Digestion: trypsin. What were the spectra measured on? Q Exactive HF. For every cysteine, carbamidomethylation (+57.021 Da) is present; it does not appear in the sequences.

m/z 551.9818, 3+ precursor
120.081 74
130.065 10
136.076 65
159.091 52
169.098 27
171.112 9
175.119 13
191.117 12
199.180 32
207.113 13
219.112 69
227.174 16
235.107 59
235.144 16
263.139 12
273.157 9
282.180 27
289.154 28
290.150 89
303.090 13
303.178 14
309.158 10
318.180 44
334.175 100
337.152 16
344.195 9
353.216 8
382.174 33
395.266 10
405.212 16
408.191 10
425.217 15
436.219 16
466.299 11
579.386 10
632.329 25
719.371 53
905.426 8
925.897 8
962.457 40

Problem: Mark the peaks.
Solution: 719.371 = y6, 159.091 = W immonium, 962.457 = y8, 199.180 = a2, 282.180 = int(IAP), 632.329 = y5, 227.174 = b2, 303.178 = y2, 175.119 = y1, 466.299 = b5, 395.266 = b4, 579.386 = b6, 273.157 = y4²⁺, 353.216 = int(IAPA)

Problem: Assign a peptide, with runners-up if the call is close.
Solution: IIAPALIGWSSLEQR, 0.99

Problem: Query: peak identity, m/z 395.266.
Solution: The ion b4 accounts for m/z 395.266: the first 4 residues (IIAP), charge 1+.